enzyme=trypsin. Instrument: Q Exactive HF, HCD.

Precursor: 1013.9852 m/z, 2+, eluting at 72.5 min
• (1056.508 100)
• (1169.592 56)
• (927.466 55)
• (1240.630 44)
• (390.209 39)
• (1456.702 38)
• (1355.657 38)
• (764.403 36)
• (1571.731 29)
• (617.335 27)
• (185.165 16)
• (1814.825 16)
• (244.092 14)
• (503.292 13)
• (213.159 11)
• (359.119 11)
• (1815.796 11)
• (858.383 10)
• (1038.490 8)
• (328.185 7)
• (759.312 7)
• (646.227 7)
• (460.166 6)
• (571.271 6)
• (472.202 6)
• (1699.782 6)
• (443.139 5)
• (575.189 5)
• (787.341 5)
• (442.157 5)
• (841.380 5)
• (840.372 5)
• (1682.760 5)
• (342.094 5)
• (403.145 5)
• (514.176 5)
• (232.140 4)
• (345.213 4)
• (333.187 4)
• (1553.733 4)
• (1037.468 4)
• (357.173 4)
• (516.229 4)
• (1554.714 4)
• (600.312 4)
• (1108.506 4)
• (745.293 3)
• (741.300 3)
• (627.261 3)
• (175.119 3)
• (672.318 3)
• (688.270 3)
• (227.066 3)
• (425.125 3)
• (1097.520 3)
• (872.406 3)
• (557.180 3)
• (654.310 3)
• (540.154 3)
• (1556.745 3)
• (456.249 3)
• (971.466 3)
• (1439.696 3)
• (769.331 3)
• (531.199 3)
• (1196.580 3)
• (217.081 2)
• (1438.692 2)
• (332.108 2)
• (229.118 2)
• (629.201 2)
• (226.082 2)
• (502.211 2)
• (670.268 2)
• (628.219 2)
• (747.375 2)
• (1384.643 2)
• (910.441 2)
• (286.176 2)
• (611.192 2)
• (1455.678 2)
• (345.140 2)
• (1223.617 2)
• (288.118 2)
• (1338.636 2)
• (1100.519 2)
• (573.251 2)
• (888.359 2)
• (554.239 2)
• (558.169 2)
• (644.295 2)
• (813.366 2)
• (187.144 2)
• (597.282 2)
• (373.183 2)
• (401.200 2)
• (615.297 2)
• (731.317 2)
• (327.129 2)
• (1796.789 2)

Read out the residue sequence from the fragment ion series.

With a charge of 2+, the precursor at m/z 1013.9852 amounts to 2025.956 Da as a neutral molecule.

In the y series, reading runs from the C-terminus and begins at water plus a proton (19.018):
y1 175.119: +156.101 = R
y2 232.140: +57.021 = G
y3 333.187: +101.047 = T
y4 390.209: +57.022 = G
y5 503.292: +113.083 = L/I
y6 617.335: +114.043 = N
y7 764.403: +147.068 = F
y8 927.466: +163.063 = Y
y9 1056.508: +129.042 = E
y10 1169.592: +113.084 = L/I
y11 1240.630: +71.038 = A
y12 1355.657: +115.027 = D
y13 1456.702: +101.045 = T
y14 1571.731: +115.029 = D
y15 1699.782: +128.051 = Q
y16 1814.825: +115.043 = D
From the end of the y ladder to the whole peptide (MH+): 212.14 = tentatively L/I + V, order unknown

The b ions, taken from the N-terminus, build up from a proton (1.007):
b2 213.159: +212.152 = tentatively L/I + V, order unknown
b3 328.185: +115.026 = D
b4 456.249: +128.064 = Q
b5 571.271: +115.022 = D
b6 672.318: +101.047 = T
b7 787.341: +115.023 = D
b8 858.383: +71.042 = A
b9 971.466: +113.083 = L/I

Putting the steps together: {212.152}DQDTDALEYFNLGTGR. This is not a full sequence. L = Leu or Ile.

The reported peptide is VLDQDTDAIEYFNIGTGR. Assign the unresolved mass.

212.152: VL, 212.152 by calculation
The peptide's calculated mass is 2025.964 Da.

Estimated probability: 0.99
Fragment annotation: [(1056.508, "y9"), (1169.592, "y10"), (927.466, "y8"), (1240.630, "y11"), (390.209, "y4"), (1456.702, "y13"), (1355.657, "y12"), (764.403, "y7"), (1571.731, "y14"), (617.335, "y6"), (185.165, "a2"), (1814.825, "y16"), (244.092, "DQ internal"), (503.292, "y5"), (213.159, "b2"), (359.119, "DQD internal"), (858.383, "b8"), (1038.490, "y9-H2O"), (328.185, "b3"), (460.166, "DQDT internal"), (571.271, "b5"), (472.202, "LDQD internal"), (1699.782, "y15"), (787.341, "b7"), (841.380, "b8-H2O M+1"), (840.372, "b8-H2O"), (1682.760, "y15-NH3"), (403.145, "DTDA internal"), (232.140, "y2"), (333.187, "y3"), (1554.714, "y14-NH3"), (600.312, "y6-NH3"), (175.119, "y1"), (672.318, "b6"), (654.310, "b6-H2O"), (456.249, "b4"), (971.466, "b9"), (1439.696, "y13-H2O M+1"), (769.331, "b7-H2O"), (217.081, "DT internal"), (1438.692, "y13-H2O"), (332.108, "DTD internal"), (229.118, "LD internal"), (747.375, "y7-NH3"), (910.441, "y8-NH3"), (345.140, "QDT internal"), (288.118, "TDA internal"), (1338.636, "y12-NH3"), (554.239, "b5-NH3"), (373.183, "y4-NH3"), (401.200, "TDAI internal"), (327.129, "QDT-H2O internal"), (1796.789, "y16-H2O")]